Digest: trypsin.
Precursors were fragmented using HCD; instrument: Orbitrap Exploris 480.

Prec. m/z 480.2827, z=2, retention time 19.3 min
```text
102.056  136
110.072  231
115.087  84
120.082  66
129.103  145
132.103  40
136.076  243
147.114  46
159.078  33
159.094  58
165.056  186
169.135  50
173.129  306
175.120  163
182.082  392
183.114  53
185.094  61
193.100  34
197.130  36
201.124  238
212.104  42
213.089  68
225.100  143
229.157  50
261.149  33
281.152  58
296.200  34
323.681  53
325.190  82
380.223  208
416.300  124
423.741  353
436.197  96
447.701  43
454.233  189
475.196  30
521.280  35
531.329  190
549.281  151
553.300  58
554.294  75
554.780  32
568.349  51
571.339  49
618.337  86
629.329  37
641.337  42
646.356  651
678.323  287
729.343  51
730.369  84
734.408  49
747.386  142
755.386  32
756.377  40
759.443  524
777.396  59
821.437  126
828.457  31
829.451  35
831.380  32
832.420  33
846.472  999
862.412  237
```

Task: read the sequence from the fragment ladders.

Charge 2+ and m/z 480.2827 put the neutral mass of the precursor at 958.551 Da.

y-ion series, C-terminus onward, starting at 19.018 (water plus a proton):
y1 175.120: +156.102 = R
y3 416.300: +241.180 = perhaps K + L/I (order unknown)
y4 531.329: +115.029 = D
y5 646.356: +115.027 = D
y6 759.443: +113.087 = L/I
y7 846.472: +87.029 = S
From the end of the y ladder to the whole peptide (MH+): 113.09 = L/I

Together the steps give LSLDD[241.180 Da]R, with each open stretch written as its mass. Any L could be I.

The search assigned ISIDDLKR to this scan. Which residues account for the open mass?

The gap of 241.180 is LK, calculated 241.179.
The whole peptide comes to 958.545 Da, against 958.551 measured.

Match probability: 99%
Ions assigned: 175.120 is y1 | 416.300 is y3 | 531.329 is y4 | 646.356 is y5 | 323.681 is y5++ | 759.443 is y6 | 380.223 is y6++ | 846.472 is y7 | 423.741 is y7++ | 201.124 is b2 | 629.329 is y5-NH3 | 828.457 is y7-H2O | 829.451 is y7-NH3 | 183.114 is b2-H2O | 296.200 is b3-H2O | 173.129 is a2